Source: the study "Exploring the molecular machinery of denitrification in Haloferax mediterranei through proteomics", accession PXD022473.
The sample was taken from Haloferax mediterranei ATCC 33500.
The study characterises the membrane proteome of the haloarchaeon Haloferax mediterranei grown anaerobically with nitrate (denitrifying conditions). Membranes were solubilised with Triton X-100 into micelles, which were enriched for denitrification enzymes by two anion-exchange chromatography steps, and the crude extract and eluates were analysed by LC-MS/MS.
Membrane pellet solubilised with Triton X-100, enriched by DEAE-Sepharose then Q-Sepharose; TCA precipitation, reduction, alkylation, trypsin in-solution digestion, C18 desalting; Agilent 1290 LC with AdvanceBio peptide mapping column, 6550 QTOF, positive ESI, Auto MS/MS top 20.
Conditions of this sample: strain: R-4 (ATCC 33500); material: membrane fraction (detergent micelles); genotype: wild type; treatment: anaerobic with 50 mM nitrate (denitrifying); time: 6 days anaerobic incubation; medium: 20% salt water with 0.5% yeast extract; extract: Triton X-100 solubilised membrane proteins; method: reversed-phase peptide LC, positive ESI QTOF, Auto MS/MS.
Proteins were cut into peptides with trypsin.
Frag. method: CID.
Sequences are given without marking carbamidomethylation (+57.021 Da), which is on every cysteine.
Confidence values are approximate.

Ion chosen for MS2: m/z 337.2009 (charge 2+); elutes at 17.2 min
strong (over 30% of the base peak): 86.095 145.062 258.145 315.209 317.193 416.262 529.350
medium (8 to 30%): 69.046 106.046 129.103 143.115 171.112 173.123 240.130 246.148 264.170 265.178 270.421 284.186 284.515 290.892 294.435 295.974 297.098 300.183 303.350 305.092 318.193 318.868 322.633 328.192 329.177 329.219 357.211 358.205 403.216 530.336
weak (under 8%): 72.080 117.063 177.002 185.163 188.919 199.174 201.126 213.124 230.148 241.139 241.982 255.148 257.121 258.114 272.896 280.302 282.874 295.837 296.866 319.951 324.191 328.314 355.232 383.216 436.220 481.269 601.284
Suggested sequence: GSLVAAR (0.55) or anything else (0.45)
Fragment assignments: {"72.08": "imm(V)", "86.10": "imm(L/I)", "145.06": "b2", "171.11": "internal VA", "201.13": "internal SL", "230.15": "a3", "240.13": "b3-H2O", "258.15": "b3", "265.18": "y5++", "300.18": "y6-NH3++", "317.19": "y3", "328.19": "p-H2O++", "329.22": "a4", "355.23": "internal LVAA", "357.21": "b4", "416.26": "y4", "481.27": "b6-H2O", "529.35": "y5"}